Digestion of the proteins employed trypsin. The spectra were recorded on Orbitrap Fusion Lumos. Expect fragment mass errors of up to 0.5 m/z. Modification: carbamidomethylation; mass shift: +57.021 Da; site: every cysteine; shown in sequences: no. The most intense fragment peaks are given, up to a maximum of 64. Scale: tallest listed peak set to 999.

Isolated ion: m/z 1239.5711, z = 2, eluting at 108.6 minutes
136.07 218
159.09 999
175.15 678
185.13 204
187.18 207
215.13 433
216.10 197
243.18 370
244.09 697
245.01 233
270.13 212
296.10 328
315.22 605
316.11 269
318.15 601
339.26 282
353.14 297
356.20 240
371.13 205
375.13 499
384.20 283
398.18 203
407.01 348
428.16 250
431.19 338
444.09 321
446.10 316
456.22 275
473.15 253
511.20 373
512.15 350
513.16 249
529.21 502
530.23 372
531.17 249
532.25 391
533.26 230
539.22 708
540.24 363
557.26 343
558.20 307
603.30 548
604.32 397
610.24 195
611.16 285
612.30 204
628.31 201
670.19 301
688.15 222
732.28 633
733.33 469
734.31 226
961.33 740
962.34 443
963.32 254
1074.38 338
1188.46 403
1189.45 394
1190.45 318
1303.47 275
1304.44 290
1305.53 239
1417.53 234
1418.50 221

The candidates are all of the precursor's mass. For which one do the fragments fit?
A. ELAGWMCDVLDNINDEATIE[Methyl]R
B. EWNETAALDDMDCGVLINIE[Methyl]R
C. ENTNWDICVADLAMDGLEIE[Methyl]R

Candidate A: ELAGWMCDVLDNINDEATIE[Methyl]R. Matched b and y ions by option: 15 for A, 4 for B and 4 for C.

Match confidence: 0.90
What each peak is: imm. W (159.09), y1 (175.15), a2 (215.13), b2 (243.18), b3-H2O (296.10), y2 (318.15), b4-H2O (353.14), b4 (371.13), y3 (431.19), y4 (532.25), b5-H2O (539.22), b5 (557.26), y5 (603.30), b6-H2O (670.19), b6 (688.15), y6 (732.28), y8 (961.33), y8 iso1 (962.34), y9 (1074.38), y10 (1188.46), y11 (1303.47)